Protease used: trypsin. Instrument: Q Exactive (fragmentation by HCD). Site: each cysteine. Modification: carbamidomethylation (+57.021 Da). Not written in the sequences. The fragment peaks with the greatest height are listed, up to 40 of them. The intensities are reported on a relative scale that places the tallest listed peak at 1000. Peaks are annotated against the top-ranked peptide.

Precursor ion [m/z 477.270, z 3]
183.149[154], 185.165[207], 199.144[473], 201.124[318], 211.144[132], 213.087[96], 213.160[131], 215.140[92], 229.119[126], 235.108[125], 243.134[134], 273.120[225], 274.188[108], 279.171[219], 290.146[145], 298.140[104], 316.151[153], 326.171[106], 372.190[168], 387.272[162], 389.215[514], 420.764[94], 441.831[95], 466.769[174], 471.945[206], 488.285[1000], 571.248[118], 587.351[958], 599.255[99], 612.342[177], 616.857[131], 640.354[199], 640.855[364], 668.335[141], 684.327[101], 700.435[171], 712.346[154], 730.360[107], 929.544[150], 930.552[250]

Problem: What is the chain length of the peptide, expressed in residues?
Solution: 13 residues.

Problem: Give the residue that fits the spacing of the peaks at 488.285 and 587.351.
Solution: Measured gap 99.066 versus residue mass 99.068: a match to valine (V).

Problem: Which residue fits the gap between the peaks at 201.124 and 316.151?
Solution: With a residue mass of 115.027, aspartate (D) matches the gap of 115.027.

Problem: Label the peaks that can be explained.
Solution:
* 185.165 = internal IV-CO
* 199.144 = internal VV
* 201.124 = b2
* 213.160 = internal IV
* 215.140 = internal LE-CO
* 229.119 = internal DL
* 243.134 = internal LE
* 273.120 = y2-NH3
* 290.146 = y2
* 298.140 = b3-H2O
* 316.151 = b3
* 372.190 = y3-NH3
* 389.215 = y3
* 488.285 = y4
* 587.351 = y5
* 700.435 = y6
* 712.346 = b7-H2O
* 730.360 = b7

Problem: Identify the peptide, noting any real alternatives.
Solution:
  LSDLETAIVVVDR (99%)

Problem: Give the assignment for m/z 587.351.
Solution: Ion y5 is the peak at m/z 587.351: the last 5 residues (VVVDR), charge 1+.